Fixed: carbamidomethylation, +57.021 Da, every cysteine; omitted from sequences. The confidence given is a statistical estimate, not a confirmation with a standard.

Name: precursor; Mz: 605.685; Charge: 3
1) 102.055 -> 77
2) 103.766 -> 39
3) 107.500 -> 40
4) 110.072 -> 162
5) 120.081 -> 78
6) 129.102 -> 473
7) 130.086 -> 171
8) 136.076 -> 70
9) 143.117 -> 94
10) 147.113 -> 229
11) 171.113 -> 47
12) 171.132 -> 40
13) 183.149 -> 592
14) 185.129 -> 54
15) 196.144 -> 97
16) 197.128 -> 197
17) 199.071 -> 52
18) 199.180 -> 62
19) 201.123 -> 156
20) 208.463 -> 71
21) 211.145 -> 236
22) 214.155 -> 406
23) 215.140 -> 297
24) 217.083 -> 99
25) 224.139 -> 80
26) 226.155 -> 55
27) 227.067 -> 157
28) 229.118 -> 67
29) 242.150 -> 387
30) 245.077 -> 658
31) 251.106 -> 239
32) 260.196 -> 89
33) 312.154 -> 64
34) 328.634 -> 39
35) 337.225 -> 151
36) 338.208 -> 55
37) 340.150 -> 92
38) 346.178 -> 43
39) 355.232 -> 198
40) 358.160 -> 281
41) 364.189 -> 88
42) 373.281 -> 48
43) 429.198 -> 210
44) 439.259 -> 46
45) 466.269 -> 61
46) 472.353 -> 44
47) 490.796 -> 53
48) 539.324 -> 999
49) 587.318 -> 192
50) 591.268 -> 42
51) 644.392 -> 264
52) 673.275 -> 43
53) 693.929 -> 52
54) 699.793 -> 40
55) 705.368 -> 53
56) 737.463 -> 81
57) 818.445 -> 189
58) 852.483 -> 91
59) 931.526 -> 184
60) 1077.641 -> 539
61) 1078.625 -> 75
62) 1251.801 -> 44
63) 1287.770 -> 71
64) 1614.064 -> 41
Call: [+42.0106]-SDIAVPIPKDHQVLIK
How sure: 0.85
Next best: none
PTMs: acetylation on the N-terminus; Elemental formula: C83H139N21O24; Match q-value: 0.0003; Protein match: Quinone oxidoreductase (CRYZ, Q08257); Residues: 26-41; Organism: Homo sapiens; Neutral mass: 1814.033 Da; Residues the ladder does not order: S1-D2, P6-I7, K9-D10, H11-Q12
Matched peaks: a1 = 102.055, imm. H = 110.072, y1-H2O = 129.102, y1-NH3 = 130.086, internal AV-CO = 143.117, y1 = 147.113, internal AV = 171.113, internal PI-CO = 183.149, internal IA = 185.129, internal VP = 197.128, internal DI-CO = 201.123, internal PI = 211.145, a2 = 217.083, internal PK = 226.155, b2-H2O = 227.067, internal DI = 229.118, b2 = 245.077, y2 = 260.196, b3-H2O = 340.150, b3 = 358.160, y3 = 373.281, b4 = 429.198, y4 = 472.353, y8 2+ = 490.796, y9 2+ = 539.324, y11 2+ = 644.392, y12 2+ = 693.929, internal PKDHQV = 705.368, y6 = 737.463, y9 = 1077.641, y11 = 1287.770

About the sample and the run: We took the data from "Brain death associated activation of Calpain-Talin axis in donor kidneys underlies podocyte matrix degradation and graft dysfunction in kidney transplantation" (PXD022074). The material is from Homo sapiens. Conditions of this sample: run type: fraction series; material: kidney cortex biopsy, pooled; fraction: gel slice 16. Peptides were produced with trypsin as the protease. The instrument used was Q Exactive HF.